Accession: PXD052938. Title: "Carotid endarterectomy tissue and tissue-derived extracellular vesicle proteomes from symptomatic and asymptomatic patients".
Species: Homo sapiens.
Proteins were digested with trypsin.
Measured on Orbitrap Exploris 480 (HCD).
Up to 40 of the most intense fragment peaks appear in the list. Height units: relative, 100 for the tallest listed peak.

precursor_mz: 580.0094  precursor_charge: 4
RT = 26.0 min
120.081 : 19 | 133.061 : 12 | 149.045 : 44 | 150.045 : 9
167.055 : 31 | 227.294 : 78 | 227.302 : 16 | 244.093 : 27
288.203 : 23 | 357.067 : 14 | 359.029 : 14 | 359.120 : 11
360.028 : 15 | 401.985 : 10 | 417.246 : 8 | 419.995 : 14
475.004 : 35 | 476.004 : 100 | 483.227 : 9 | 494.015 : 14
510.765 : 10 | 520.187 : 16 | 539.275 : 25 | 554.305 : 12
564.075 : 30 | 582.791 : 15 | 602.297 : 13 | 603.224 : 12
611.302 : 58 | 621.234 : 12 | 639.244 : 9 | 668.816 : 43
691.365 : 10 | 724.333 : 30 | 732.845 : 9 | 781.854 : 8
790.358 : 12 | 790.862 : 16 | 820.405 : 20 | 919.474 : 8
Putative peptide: ENFM(ox)TVDQDGSGTVEHHELR
P(correct): 99%
PTMs: oxidation on M4 | Elemental formula: C95H145N29O37S | Cleavages seen: 15 of 19 | Protein: Grancalcin (GCA, P28676) | Measured neutral mass: 2316.008 Da | Residues whose order the peaks leave open: E1-N2, F3-T5, L19-R20
Peaks accounted for:
y11++: 611.302
y12++: 668.816
y13-NH3++: 724.333
b2: 244.093
y9++: 539.275
y2: 288.203
y6: 820.405
immonium F: 120.081
y14++ iso1: 790.862
b4-H2O: 520.187
y10++: 582.791
y11-H2O++: 602.297
b5-H2O: 621.234
y14++: 790.358
y4: 554.305
int. DQD: 359.120
y8++: 510.765
y5: 691.365
b5: 639.244
y13++: 732.845
y3: 417.246
y7: 919.474